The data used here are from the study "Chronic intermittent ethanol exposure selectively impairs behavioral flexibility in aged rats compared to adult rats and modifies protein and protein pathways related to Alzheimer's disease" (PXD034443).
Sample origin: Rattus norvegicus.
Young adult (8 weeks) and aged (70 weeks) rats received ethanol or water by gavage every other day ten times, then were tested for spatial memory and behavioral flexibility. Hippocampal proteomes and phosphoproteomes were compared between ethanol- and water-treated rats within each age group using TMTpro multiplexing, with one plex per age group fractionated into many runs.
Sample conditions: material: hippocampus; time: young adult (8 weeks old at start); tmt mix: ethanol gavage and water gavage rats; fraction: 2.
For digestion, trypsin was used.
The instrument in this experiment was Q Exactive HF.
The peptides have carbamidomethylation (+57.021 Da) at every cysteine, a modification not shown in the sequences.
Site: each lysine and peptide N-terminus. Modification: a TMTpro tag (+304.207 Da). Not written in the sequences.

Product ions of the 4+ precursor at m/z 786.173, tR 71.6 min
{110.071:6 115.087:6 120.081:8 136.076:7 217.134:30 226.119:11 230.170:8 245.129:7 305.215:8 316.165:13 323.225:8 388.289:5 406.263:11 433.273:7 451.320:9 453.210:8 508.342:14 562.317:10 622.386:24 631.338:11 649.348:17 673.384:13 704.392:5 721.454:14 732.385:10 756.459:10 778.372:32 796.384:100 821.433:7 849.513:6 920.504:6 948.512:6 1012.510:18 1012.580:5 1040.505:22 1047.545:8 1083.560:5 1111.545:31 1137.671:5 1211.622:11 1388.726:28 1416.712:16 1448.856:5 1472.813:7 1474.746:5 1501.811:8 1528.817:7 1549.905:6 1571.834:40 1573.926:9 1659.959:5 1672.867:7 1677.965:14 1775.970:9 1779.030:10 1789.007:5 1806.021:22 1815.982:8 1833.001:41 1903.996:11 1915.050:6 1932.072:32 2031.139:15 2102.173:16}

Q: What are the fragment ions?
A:
y1 +K 451.32
y2 +G 508.34
y3 +N 622.39
y4 +V 721.45
y5 +Q 849.51
y6 +Y 1012.58
y8 +KE 1573.93
y10 +SD 1775.97
y11 +G 1833.00
y12 +V 1932.07
y13 +V 2031.14
y14 +A 2102.17
b1 +Q 433.27
b2 +E 562.32
b3 +S 649.35
b4 +M[Oxidation] 796.38
b6 +PF 1040.51
b7 +A 1111.55
y11-NH3 1815.98
y12-NH3 1915.05
b3-H2O 631.34
b4-CH4SO 732.39
b4-H2O 778.37
b7-CH4SO 1047.55
a6 1012.51
internal PF-CO 217.13
internal PF 245.13
internal PFA 316.17
immonium F 120.08
immonium Y 136.08
tag ion 305.22

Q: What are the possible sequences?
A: QESM[Oxidation]PFAVVGSDKEYQVNGK
Confidence: 99%
Could also be: none found